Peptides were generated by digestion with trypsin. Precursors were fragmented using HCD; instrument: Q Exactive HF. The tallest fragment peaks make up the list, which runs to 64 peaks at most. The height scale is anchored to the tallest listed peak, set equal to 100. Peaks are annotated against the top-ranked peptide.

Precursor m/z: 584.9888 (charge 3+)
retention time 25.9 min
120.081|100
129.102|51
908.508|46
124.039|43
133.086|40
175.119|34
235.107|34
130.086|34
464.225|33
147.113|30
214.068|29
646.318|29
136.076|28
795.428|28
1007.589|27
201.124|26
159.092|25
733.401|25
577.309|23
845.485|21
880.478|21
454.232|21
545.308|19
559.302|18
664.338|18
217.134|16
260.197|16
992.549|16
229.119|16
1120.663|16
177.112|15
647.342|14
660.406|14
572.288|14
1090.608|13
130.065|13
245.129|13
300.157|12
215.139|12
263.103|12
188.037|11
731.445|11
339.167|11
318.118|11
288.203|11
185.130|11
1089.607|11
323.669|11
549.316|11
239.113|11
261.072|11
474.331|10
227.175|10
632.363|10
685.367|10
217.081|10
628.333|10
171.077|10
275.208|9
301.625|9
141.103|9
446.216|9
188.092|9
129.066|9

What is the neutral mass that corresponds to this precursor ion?
1751.945 Da, calculated as (m/z − 1.00728) × 3.

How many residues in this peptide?
Length: 16 residues.

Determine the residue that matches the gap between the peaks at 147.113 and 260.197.
They sit 113.084 apart, and that matches leucine or isoleucine (L/I) (residue mass 113.084).

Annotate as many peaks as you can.
F immonium at 120.081 | y(1)-H2O at 129.102 | y(1)-NH3 at 130.086 | y(1) at 147.113 | W immonium at 159.092 | b(4)-H2O^2 at 188.092 | b(2) at 239.113 | y(2) at 260.197 | b(7)-H2O^2 at 323.669 | b(5)-H2O at 446.216 | b(5) at 464.225 | y(4) at 474.331 | y(9)^2 at 545.308 | a(6) at 549.316 | b(6)-H2O at 559.302 | b(6) at 577.309 | y(5) at 660.406 | b(7) at 664.338 | y(6) at 731.445 | y(7) at 845.485 | y(8) at 992.549 | y(9) at 1089.607 | y(9) 13C at 1090.608

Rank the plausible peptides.
1. HTGPALSPFNAWTLLK | almost certain, 99%

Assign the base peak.
For m/z 120.081, the assignment is F immonium: the immonium ion of phenylalanine.

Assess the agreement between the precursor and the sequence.
m/z calculated: 584.9859. Resulting error: +4.9 ppm.